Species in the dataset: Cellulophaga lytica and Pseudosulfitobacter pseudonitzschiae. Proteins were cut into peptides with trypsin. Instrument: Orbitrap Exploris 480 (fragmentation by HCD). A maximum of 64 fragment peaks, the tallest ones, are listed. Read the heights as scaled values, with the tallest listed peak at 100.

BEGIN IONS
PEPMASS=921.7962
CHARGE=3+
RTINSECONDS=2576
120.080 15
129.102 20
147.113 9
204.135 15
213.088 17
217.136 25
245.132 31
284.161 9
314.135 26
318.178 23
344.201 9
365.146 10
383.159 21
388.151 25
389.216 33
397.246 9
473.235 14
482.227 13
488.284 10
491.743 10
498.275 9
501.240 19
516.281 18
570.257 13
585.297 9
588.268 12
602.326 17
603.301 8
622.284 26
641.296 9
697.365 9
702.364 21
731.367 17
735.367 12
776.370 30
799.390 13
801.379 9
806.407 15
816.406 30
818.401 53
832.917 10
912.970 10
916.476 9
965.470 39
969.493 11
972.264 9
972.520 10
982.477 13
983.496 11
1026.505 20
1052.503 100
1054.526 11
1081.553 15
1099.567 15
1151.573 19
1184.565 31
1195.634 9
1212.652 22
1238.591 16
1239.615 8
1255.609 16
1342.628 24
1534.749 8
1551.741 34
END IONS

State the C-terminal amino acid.
The residue is lysine (K).

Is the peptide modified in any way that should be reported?
No, nothing to report.

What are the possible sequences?
MLVTAWNPSVLPDTSVSFSENVANGK, probability 99%

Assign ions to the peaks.
147.113 (y1), 204.135 (y2), 318.178 (y3), 389.216 (y4), 488.284 (y5), 602.326 (y6), 731.367 (y7), 818.401 (y8), 965.470 (y9), 1052.503 (y10), 1151.573 (y11), 1238.591 (y12), 1551.741 (y15), 776.370 (y15 2+), 832.917 (y16 2+), 245.132 (b2), 344.201 (b3), 516.281 (b5), 702.364 (b6), 816.406 (b7), 1099.567 (b10), 1212.652 (b11), 129.102 (y1-H2O), 585.297 (y6-NH3), 801.379 (y8-NH3), 498.275 (b5-H2O), 799.390 (b7-NH3), 982.477 (b9-H2O), 1081.553 (b10-H2O), 1195.634 (b11-NH3), 217.136 (a2), 213.088 (internal PD), 284.161 (internal PSV), 314.135 (internal PDT), 397.246 (internal PSVL), 120.080 (Imm-F)